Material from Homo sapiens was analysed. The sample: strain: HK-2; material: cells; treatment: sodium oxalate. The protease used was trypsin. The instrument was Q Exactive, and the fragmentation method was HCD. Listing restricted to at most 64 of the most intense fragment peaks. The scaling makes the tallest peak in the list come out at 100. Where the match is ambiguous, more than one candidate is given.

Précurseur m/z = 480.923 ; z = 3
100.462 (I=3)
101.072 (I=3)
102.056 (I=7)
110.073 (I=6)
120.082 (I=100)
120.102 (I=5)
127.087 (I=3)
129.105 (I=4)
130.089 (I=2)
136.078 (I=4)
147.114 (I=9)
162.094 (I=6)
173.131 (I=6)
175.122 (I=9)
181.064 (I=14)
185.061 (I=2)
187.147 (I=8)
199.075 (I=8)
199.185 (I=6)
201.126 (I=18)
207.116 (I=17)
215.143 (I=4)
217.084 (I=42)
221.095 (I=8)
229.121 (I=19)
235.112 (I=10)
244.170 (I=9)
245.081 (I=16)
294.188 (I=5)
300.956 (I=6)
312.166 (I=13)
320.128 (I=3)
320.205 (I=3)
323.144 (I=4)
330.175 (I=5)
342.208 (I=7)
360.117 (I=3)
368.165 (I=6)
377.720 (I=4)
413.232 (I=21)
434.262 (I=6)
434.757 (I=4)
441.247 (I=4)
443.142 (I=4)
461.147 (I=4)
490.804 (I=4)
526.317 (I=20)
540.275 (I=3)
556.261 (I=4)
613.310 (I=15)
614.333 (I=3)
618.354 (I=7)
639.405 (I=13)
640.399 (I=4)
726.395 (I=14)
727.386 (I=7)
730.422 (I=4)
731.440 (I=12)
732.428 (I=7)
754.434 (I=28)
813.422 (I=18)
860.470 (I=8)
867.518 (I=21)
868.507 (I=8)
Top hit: DEDTIIDIITHR (firm, 99%)
PTMs: none
Share of listed intensity explained: 35%
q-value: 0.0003
Protein: Annexin A6 (ANXA6, P08133)
Position in protein: 382-393
Fragment matches: y1+ 175.122, y3+ 413.232, y3++ 207.116, y4+ 526.317, y5+ 639.405, y5++ 320.205, y6+ 754.434, y6++ 377.720, y7+ 867.518, y7++ 434.262, y8++ 490.804, b2+ 245.081, b4-H2O+ 443.142, a2+ 217.084, int IID 342.208, imm(E) 102.056, imm(H) 110.073